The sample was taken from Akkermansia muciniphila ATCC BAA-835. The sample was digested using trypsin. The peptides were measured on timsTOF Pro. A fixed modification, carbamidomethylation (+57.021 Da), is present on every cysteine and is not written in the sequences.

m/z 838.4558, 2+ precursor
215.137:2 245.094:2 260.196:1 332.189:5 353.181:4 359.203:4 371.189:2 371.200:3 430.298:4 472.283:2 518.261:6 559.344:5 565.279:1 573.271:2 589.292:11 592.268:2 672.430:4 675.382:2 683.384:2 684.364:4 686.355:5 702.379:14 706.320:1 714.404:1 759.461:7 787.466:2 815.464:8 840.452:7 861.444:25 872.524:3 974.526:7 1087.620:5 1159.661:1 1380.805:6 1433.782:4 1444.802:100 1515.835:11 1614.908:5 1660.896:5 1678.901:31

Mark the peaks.
| m/z | ion |
|---|---|
| 359.203 | y3 +PSR |
| 472.283 | y4 +I |
| 861.444 | y7 +PYE |
| 974.526 | y8 +L |
| 1087.620 | y9 +L |
| 1433.782 | y12 +QFA |
| 371.189 | b3 +EIQ |
| 518.261 | b4 +F |
| 589.292 | b5 +A |
| 702.379 | b6 +L |
| 815.464 | b7 +L |
| 353.181 | b3-H2O |
| 684.364 | b6-H2O |
| 215.137 | a2 |
| 787.466 | a7 |

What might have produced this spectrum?
EIQFALLPYEIPSR
ID confidence: 99%